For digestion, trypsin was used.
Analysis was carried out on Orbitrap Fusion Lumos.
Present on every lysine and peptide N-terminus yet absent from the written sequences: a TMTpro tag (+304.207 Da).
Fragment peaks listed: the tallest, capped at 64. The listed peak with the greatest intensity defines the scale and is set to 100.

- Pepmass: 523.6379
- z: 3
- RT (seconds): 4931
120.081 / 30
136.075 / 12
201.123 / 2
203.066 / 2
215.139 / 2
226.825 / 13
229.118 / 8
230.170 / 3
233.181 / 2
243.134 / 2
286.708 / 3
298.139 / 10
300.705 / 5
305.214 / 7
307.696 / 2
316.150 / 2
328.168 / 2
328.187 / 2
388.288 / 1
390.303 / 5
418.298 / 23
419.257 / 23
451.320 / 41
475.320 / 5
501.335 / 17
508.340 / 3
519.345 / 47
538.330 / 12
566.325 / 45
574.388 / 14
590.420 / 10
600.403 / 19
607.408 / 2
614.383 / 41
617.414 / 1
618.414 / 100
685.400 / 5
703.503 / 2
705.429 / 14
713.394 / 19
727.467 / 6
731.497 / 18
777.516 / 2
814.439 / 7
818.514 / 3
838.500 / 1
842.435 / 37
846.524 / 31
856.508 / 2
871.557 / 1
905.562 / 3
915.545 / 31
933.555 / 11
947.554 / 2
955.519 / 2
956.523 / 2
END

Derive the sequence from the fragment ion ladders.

Precursor m/z 523.6379 at 3+ works out to 1567.892 Da neutral mass.

Start at 19.018 (water plus a proton) and follow the y series from the C-terminus:
y1 451.320: +432.302 = K(+304.21)
y2 614.383: +163.063 = Y
y3 727.467: +113.084 = L/I
y4 856.508: +129.041 = E
What is left from the last y ion to MH+: 712.39 = a gap of unknown composition

b ions, from the N-terminus, starting at a proton (1.007):
b1 419.257: +418.250 = N with the terminal +304.21
b2 566.325: +147.068 = F
b3 713.394: +147.069 = F
b4 842.435: +129.041 = E
b5 955.519: +113.084 = L/I
What is left from the last b ion to MH+ less water: 595.37 = possibly K(+304.21) + Y (order not shown)

The spectrum is assigned to NFFEIYK, calculated mass 1567.890 Da. The ladders do not distinguish L from I.

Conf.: 99%
Identified fragments:
| m/z | ion |
|---|---|
| 566.325 | b2 |
| 614.383 | y2 |
| 451.320 | y1 |
| 842.435 | b4 |
| 120.081 | imm F |
| 419.257 | b1 |
| 713.394 | b3 |
| 136.075 | imm Y |
| 538.330 | a2 |
| 305.214 | cleaved tag |
| 814.439 | a4 |
| 727.467 | y3 |
| 685.400 | a3 |
| 307.696 | y2^2+ |
| 956.523 | b5 isotope |
| 955.519 | b5 |
| 856.508 | y4 |
| 838.500 | y4-H2O |